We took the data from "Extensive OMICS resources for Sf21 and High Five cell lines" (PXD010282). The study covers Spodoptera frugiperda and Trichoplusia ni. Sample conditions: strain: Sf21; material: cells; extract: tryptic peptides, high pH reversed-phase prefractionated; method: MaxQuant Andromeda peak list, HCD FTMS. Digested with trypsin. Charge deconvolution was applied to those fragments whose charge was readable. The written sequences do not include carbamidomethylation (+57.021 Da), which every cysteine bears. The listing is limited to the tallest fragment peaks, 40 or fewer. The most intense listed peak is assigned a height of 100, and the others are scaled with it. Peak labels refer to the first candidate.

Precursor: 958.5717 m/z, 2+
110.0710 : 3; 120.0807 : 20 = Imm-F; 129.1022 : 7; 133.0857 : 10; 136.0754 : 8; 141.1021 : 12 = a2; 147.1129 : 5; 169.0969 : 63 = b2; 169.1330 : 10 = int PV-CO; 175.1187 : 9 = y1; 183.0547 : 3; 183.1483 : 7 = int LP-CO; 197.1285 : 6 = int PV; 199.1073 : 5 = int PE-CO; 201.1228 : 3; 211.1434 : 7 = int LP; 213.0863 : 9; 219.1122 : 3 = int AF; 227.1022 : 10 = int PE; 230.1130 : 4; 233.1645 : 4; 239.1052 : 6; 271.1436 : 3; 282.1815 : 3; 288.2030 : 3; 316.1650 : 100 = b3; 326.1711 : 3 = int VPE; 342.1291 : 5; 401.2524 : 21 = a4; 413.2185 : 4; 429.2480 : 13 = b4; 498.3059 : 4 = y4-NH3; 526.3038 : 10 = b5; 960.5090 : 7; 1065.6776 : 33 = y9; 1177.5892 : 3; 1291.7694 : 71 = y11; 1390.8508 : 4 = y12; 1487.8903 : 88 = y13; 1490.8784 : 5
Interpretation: PAFLPVPEPILNLLLNR
Assignment confidence: 90%
Modifications: none
Intensity explained: 84%
Backbone bonds with an ion: 7 of 16
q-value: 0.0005
Order not shown by the fragments: P1-A2, P7-E8, P9-N16